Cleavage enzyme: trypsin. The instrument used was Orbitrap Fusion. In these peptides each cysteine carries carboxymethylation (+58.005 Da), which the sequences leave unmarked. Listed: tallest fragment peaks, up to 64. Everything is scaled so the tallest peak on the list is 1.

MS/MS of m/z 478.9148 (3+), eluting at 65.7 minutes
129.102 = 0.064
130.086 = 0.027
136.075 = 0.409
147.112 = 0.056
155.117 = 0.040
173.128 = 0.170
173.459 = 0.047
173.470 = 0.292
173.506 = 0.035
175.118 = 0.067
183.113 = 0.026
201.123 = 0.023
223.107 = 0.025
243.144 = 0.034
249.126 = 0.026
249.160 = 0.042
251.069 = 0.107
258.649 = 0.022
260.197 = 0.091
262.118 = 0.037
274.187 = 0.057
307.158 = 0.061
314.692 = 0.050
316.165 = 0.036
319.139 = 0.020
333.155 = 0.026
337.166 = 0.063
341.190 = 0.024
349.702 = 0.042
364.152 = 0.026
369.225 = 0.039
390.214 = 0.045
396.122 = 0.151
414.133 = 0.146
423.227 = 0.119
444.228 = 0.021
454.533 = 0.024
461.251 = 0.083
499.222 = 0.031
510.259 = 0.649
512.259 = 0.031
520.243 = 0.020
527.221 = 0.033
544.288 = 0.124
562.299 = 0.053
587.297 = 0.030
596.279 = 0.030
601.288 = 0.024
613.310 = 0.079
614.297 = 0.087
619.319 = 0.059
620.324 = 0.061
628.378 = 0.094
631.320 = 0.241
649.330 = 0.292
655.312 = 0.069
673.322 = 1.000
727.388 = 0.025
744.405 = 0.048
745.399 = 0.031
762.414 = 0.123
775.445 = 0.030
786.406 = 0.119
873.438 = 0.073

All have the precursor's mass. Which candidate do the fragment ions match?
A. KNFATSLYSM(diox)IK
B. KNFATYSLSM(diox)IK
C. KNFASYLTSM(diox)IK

A (KNFATSLYSM(diox)IK). Counting the matched b and y ions gives 14 for A, 9 for B and 8 for C.

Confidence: 0.90
Fragment ions: 673.322 y5 | 510.259 y4 | 136.075 Imm-Y | 649.330 b6 | 631.320 b6-H2O | 173.128 int. SL-CO | 396.122 int. YSM(diox)-H2O | 414.133 int. YSM(diox) | 544.288 b5-H2O | 762.414 b7 | 423.227 y3 | 786.406 y6 | 251.069 int. SM(diox) | 260.197 y2 | 461.251 b4 | 873.438 y7 | 655.312 y5-H2O | 129.102 y1-H2O | 337.166 y5^2+ | 147.112 y1 | 562.299 b5 | 744.405 b7-H2O | 390.214 b3 | 262.118 int. NF | 316.165 b6-H2O^2+ | 243.144 b2 | 130.086 y1-NH3 | 364.152 int. SM(diox)I | 183.113 int. SL-H2O | 333.155 int. NFA | 201.123 int. SL | 444.228 b4-NH3